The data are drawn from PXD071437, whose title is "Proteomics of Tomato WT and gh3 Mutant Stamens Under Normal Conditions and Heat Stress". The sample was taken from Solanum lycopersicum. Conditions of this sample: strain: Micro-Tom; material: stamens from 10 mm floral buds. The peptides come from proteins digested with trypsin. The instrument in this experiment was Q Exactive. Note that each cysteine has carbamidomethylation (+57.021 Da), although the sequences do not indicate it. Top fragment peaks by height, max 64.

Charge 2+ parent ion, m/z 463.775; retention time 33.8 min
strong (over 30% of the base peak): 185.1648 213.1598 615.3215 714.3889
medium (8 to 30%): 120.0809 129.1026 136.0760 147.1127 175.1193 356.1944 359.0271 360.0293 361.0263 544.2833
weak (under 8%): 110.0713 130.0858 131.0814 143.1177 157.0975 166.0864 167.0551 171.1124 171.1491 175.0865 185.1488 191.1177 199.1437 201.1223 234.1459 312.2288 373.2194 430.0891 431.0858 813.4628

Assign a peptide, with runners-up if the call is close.
LVVAGNPTR (very high, 99%)

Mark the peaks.
714.3889 y7, 185.1648 a2, 615.3215 y6, 213.1598 b2, 544.2833 y5, 175.1193 y1, 356.1944 y3-17, 373.2194 y3, 171.1124 internal-VA, 813.4628 y8, 143.1177 internal-VA-28, 171.1491 internal-VV-28, 199.1437 internal-VV, 312.2288 b3

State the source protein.
SMP-30/Gluconolactonase/LRE-like region domain-containing protein (LOC101266754, A0A3Q7EHP5), residues 259 to 267.

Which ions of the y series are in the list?
y1, y3, y5, y6, y7 and y8.

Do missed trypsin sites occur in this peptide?
None.